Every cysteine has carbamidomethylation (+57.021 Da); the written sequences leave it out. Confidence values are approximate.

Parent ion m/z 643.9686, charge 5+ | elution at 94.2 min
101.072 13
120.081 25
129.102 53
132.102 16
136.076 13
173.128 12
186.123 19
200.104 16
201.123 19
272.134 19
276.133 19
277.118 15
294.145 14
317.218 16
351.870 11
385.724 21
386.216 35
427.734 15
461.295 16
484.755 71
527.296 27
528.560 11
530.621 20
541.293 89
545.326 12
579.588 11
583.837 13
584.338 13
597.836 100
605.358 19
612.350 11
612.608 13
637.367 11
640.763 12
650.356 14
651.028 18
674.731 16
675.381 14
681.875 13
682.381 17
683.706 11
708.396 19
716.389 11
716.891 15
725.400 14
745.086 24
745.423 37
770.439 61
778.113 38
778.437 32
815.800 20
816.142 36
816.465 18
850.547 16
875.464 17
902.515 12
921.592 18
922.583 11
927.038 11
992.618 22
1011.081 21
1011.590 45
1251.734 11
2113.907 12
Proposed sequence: RDGRGALQNIIPASTGAAKAVGKVIPELN[+0.9840]GKL
How sure: 0.30
Alternatives: RDGRGALQNIIPASTGAAKAVGKVIPELNGKL picked at isotope +1 [0.20]
The 1 Da shift has two readings: isotope or deamidation.
Fragment ions for the first candidate: 597.836 -> b11++, 541.293 -> b10++, 484.755 -> b9++, 1011.590 -> y21++, 778.113 -> b24+++, 745.423 -> b23+++ iso1, 816.142 -> b25+++ iso1, 386.216 -> y7++, 745.086 -> b23+++, 815.800 -> b25+++, 708.396 -> b7-H2O+, 186.123 -> GK internal, 272.134 -> b2+, 875.464 -> b18++, 682.381 -> b13++ iso1, 132.102 -> y1+, 674.731 -> y21+++, 200.104 -> GAA internal, 317.218 -> y3+, 427.734 -> b8++, 716.891 -> b14-NH3++, 725.400 -> b14++, 650.356 -> b20+++, 101.072 -> Imm-Q, 681.875 -> b13++, 545.326 -> y5+, 716.389 -> b14-H2O++, 637.367 -> b12-H2O++

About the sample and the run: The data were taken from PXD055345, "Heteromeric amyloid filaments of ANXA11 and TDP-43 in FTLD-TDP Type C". Origin (species): Homo sapiens. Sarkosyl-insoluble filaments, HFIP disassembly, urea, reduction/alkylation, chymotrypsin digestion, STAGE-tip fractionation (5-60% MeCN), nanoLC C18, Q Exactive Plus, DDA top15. Sample details: material: prefrontal cortex, sarkosyl-insoluble filament extract; clinical group: FTLD-TDP type C; extract: sarkosyl-insoluble, chymotrypsin digest; fraction: 5. Enzyme used for proteolysis: chymotrypsin. MS instrument: Q Exactive Plus | fragmentation: HCD.